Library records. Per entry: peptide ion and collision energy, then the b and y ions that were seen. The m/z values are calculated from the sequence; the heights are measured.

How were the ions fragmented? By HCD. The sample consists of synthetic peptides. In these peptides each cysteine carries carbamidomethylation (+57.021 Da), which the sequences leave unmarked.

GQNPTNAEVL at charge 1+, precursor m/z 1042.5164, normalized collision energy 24
<pre>
498.231 = 70 = b5
612.274 = 240 = b6
683.311 = 290 = b7
743.393 = 700 = y7
812.353 = 510 = b8
857.436 = 190 = y8
911.422 = 1000 = b9
</pre>

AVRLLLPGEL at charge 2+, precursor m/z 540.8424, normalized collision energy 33
<pre>
132.102 = 130 = y1
261.145 = 30 = y2
318.166 = 30 = y3
327.214 = 30 = b3
382.263 = 30 = b7^2
410.774 = 30 = b8^2
415.219 = 470 = y4
440.298 = 30 = b4
528.303 = 40 = y5
553.382 = 240 = b5
666.466 = 1000 = b6
820.540 = 240 = b8
949.583 = 280 = b9
</pre>

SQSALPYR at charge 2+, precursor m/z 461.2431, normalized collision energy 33
<pre>
175.119 = 110 = y1
216.098 = 300 = b2
303.130 = 50 = b3
338.182 = 20 = y2
435.235 = 410 = y3
548.319 = 160 = y4
619.356 = 230 = y5
706.388 = 1000 = y6
</pre>

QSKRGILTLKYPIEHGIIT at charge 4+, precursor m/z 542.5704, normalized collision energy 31
<pre>
120.066 = 358 = y1
233.150 = 168 = y2
392.245 = 11 = b7^2
430.263 = 21 = b11^3
440.250 = 32 = y8^2
442.769 = 21 = b8^2
499.311 = 53 = b9^2
540.314 = 11 = y5
563.359 = 116 = b10^2
589.009 = 116 = b15^3
608.016 = 1000 = b16^3
608.696 = 537 = y16^3
644.890 = 105 = b11^2
645.711 = 347 = b17^3
670.399 = 11 = b6
683.405 = 42 = b18^3
749.959 = 21 = b13^2
782.441 = 21 = y7
805.979 = 21 = y14^2
814.480 = 32 = b14^2
879.493 = 53 = y8
911.520 = 32 = b16^2
912.541 = 21 = y16^2
968.062 = 21 = b17^2
997.615 = 21 = b9
</pre>

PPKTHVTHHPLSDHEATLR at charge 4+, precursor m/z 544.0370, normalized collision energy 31
<pre>
175.119 = 80 = y1
195.113 = 20 = b2
288.203 = 20 = y2
323.208 = 30 = b3
330.695 = 40 = b6^2
363.698 = 190 = y6^2
380.200 = 30 = y10^3
381.219 = 30 = b7^2
389.251 = 90 = y3
421.212 = 30 = y7^2
425.886 = 180 = y11^3
449.748 = 100 = b8^2
460.288 = 400 = y4
464.728 = 110 = y8^2
471.573 = 70 = y12^3
483.253 = 50 = b13^3
505.255 = 70 = y13^3
518.278 = 370 = b9^2
521.270 = 70 = y9^2
528.939 = 140 = b14^3
538.278 = 50 = y14^3
566.804 = 20 = b10^2
569.796 = 1000 = y10^2
571.953 = 150 = b15^3
583.964 = 50 = y15^3
589.330 = 320 = y5
595.632 = 30 = b16^3
617.647 = 110 = y16^3
623.346 = 30 = b11^2
629.315 = 100 = b17^3
638.326 = 160 = y11^2
660.345 = 120 = y17^3
666.862 = 20 = b12^2
692.696 = 450 = y18^3
706.855 = 40 = y12^2
724.376 = 220 = b13^2
726.389 = 80 = y6
757.379 = 60 = y13^2
761.430 = 30 = b7
792.905 = 30 = b14^2
806.913 = 40 = y14^2
841.416 = 30 = y7
875.443 = 20 = y15^2
898.489 = 110 = b8
925.966 = 40 = y16^2
928.448 = 120 = y8
1035.548 = 20 = b9
1041.532 = 20 = y9
1138.585 = 90 = y10
</pre>

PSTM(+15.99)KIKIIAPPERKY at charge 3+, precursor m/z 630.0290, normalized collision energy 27
<pre>
182.081 = 259 = y1
185.092 = 86 = b2
286.140 = 17 = b3
310.176 = 34 = y2
346.690 = 17 = y5^2
395.216 = 914 = y6^2
401.728 = 103 = b7^2
430.735 = 138 = y7^2
433.175 = 17 = b4
458.270 = 276 = b8^2
466.277 = 34 = y3
487.277 = 52 = y8^2
514.812 = 345 = b9^2
543.819 = 34 = y9^2
550.331 = 811 = b10^2
561.270 = 34 = b5
598.857 = 103 = b11^2
607.866 = 17 = y10^2
674.354 = 86 = b6
692.373 = 276 = y5
728.456 = 17 = y12^2
789.425 = 1000 = y6
802.449 = 52 = b7
852.497 = 69 = y14^2
860.462 = 328 = y7
896.013 = 86 = y15^2
915.533 = 69 = b8
973.547 = 138 = y8
1028.617 = 34 = b9
1086.631 = 34 = y9
1099.654 = 86 = b10
</pre>

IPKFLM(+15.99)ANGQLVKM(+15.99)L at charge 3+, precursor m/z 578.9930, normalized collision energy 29
<pre>
132.102 = 320 = y1
211.144 = 140 = b2
253.654 = 20 = y4^2
279.137 = 600 = y2
310.196 = 70 = y5^2
339.239 = 60 = b3
373.717 = 60 = b6^2
374.225 = 50 = y6^2
407.232 = 1000 = y3
409.236 = 80 = b7^2
466.257 = 80 = b8^2
486.307 = 110 = b4
494.768 = 190 = b9^2
495.276 = 120 = y9^2
506.301 = 660 = y4
558.797 = 190 = b10^2
615.339 = 90 = b11^2
619.385 = 570 = y5
664.873 = 40 = b12^2
728.921 = 60 = b13^2
746.427 = 120 = b6
747.443 = 130 = y6
762.917 = 90 = y13^2
802.439 = 100 = b14^2
804.465 = 230 = y7
811.444 = 550 = y14^2
817.464 = 100 = b7
918.508 = 70 = y8
931.507 = 100 = b8
988.528 = 60 = b9
989.545 = 70 = y9
1116.587 = 100 = b10
1229.671 = 20 = b11
1328.740 = 50 = b12
1396.733 = 10 = y12
</pre>

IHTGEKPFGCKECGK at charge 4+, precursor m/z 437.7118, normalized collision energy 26
<pre>
147.113 = 30 = y1
204.134 = 20 = y2
251.150 = 440 = b2
311.155 = 20 = y5^2
333.682 = 20 = b6^2
352.198 = 70 = b3
361.497 = 360 = y9^3
364.165 = 80 = y3
382.208 = 10 = b7^2
391.170 = 10 = y6^2
404.195 = 20 = y10^3
409.219 = 20 = b4
419.681 = 80 = y7^2
466.216 = 100 = y12^3
484.253 = 20 = b9^2
493.208 = 210 = y4
499.899 = 1000 = y13^3
534.578 = 60 = b14^3
538.262 = 120 = b5
541.742 = 510 = y9^2
545.585 = 560 = y14^3
605.789 = 50 = y10^2
621.302 = 30 = y5
666.357 = 50 = b6
670.310 = 20 = y11^2
698.821 = 100 = y12^2
749.345 = 40 = y13^2
838.355 = 40 = y7
1082.476 = 20 = y9
</pre>

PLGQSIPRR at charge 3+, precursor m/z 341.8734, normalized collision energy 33
<pre>
175.119 = 730 = y1
211.144 = 60 = b2
214.640 = 110 = y3^2
268.166 = 20 = b3
271.182 = 70 = y4^2
314.698 = 70 = y5^2
331.220 = 10 = y2
378.727 = 110 = y6^2
396.224 = 20 = b4
407.238 = 1000 = y7^2
428.273 = 380 = y3
463.780 = 860 = y8^2
483.256 = 20 = b5
541.357 = 50 = y4
628.389 = 170 = y5
756.448 = 20 = y6
813.469 = 70 = y7
</pre>

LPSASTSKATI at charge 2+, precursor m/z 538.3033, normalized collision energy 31
<pre>
132.102 = 130 = y1
211.144 = 130 = b2
233.150 = 170 = y2
260.160 = 20 = y5^2
298.176 = 60 = b3
304.187 = 10 = y3
369.213 = 50 = b4
422.232 = 10 = b9^2
432.282 = 50 = y4
456.245 = 10 = b5
472.756 = 220 = b10^2
481.761 = 1000 = y10^2
519.314 = 60 = y5
620.361 = 70 = y6
644.325 = 20 = b7
707.393 = 220 = y7
772.420 = 50 = b8
778.430 = 130 = y8
843.457 = 50 = b9
865.463 = 320 = y9
962.515 = 120 = y10
</pre>